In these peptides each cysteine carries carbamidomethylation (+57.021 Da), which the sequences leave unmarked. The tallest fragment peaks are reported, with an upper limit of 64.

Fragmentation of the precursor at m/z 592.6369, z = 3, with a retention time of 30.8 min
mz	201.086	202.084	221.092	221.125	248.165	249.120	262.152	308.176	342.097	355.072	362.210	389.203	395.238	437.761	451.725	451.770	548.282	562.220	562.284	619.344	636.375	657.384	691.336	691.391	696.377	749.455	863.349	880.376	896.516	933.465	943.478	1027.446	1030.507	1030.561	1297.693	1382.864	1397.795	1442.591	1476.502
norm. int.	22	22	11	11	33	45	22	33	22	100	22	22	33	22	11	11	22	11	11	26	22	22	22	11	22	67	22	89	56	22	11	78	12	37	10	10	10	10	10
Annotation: y2 (248.165); b3 (308.176); y5-NH3 (619.344); y5 (636.375); b12^2 (691.336); y6 (749.455); b8-NH3 (863.349); b8 (880.376); y7 (896.516); b9 (1027.446)
ID: HGIVENDDFIQLFTK, probability 0.90
Chemical formula: C81H122N20O25
Theoretical neutral mass: 1774.8890 Da
Error: -0.1 ppm
Matched intensity: 42%
Bonds covered: 6 of 14
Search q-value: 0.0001
Neutral mass: 1774.889 Da

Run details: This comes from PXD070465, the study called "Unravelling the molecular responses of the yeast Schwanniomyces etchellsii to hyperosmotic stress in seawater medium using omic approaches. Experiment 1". Sample conditions: organism: Schwanniomyces etchellsii; strain: CECT 11406; material: yeast cells. Proteins were cut into peptides with trypsin. Instrument of acquisition: TripleTOF 6600+.